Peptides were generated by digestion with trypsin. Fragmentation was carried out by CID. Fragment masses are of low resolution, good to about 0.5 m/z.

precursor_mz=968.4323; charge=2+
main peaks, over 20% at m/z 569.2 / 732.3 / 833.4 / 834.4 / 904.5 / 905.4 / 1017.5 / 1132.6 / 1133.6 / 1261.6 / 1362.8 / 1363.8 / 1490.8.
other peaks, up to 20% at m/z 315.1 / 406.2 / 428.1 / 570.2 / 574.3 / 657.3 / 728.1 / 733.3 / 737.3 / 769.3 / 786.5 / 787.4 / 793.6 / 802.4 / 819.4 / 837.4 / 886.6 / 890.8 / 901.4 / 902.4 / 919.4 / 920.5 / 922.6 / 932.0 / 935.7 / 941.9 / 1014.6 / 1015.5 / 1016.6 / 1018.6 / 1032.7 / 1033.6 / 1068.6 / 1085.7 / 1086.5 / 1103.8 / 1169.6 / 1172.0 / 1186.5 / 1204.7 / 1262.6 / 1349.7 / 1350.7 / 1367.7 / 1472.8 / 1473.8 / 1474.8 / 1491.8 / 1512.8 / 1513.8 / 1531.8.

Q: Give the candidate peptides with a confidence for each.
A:
- MNSLQTEDIATYYC(+57.02)AR 99%

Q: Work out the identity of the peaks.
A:
- 904.5: y7
- 833.4: y6
- 732.3: y5
- 1132.6: y9
- 569.2: y4
- 905.4: y7 13C
- 1362.8: y11
- 1017.5: y8
- 1133.6: y9 13C
- 1363.8: y11 13C
- 834.4: y6 13C
- 1490.8: y12
- 1261.6: y10
- 733.3: y5 13C
- 1014.6: b9-H2O
- 1018.6: y8 13C
- 1262.6: y10 13C
- 1491.8: y12 13C
- 1349.7: b12-H2O
- 406.2: y3
- 919.4: b8
- 1086.5: b10-NH3
- 570.2: y4 13C
- 1186.5: b11-H2O
- 1085.7: b10-H2O
- 901.4: b8-H2O
- 1367.7: b12
- 1472.8: y12-H2O
- 1204.7: b11
- 574.3: b5
- 786.5: b7-H2O
- 1512.8: b13-H2O
- 315.1: b3-H2O
- 920.5: b8 13C
- 802.4: y13^2+
- 1473.8: y12-H2O 13C
- 657.3: b6-H2O

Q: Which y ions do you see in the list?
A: y3, y4, y5, y6, y7, y8, y9, y10, y11, y12 and y13.

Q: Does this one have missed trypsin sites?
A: No site was missed.